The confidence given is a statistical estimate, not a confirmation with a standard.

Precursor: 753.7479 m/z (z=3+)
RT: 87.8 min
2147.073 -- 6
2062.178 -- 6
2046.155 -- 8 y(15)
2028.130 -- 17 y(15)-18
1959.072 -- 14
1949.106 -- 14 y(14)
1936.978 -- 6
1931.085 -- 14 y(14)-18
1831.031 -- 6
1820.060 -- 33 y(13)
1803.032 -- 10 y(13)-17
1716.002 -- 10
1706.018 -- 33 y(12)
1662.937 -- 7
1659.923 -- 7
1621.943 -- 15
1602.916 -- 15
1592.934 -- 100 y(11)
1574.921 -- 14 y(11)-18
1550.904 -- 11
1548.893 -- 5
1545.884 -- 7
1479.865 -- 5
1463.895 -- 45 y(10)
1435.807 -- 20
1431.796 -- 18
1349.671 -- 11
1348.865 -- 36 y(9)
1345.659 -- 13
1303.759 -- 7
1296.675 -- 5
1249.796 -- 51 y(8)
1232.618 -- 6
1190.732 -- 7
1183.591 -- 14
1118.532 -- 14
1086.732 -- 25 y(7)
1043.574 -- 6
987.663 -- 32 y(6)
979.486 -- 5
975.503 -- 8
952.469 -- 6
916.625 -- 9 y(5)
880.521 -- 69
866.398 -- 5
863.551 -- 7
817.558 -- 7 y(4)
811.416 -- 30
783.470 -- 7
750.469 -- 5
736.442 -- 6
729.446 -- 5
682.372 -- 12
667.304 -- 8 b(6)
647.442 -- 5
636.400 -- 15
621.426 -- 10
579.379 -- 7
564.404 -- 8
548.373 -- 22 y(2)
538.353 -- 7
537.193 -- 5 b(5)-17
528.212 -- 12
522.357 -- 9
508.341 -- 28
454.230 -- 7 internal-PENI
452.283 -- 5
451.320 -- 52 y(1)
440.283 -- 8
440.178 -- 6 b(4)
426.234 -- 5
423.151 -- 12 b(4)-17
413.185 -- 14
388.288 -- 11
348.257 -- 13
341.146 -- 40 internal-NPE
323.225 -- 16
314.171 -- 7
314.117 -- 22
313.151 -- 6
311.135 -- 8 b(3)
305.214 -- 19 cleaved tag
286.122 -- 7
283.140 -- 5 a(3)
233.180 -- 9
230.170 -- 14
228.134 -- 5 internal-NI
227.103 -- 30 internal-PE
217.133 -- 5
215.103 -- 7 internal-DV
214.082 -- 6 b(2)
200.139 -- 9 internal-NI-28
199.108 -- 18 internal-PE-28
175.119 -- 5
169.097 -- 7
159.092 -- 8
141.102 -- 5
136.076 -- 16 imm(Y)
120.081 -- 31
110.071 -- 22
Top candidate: [Acetyl]-GNPENIEDVYVAVIRPK[TMTpro]
Certainty: 0.99
Modified residues: acetylation on the N-terminus and a TMTpro tag on K17
Elemental formula: C95[13C]7H164N24[15N]2O31
Calculated monoisotopic mass: 2258.2231 Da
Error: -0.6 ppm
Intensity explained: 50%
Cleavages seen: 14 of 16
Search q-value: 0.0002
From protein: Krev interaction trapped protein 1 (Krit1, A6K277)
Protein's organism: Rattus norvegicus
Observed mass: 2258.222 Da
Order not shown by the fragments: G1-N2, I14-R15

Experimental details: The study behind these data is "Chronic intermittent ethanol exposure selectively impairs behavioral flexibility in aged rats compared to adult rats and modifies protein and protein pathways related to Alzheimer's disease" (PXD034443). The material is from Rattus norvegicus. The sample: material: hippocampus; time: aged (70 weeks old at start); tmt mix: ethanol gavage and water gavage rats; fraction: 22. Proteolysis: trypsin. Which instrument? Q Exactive HF.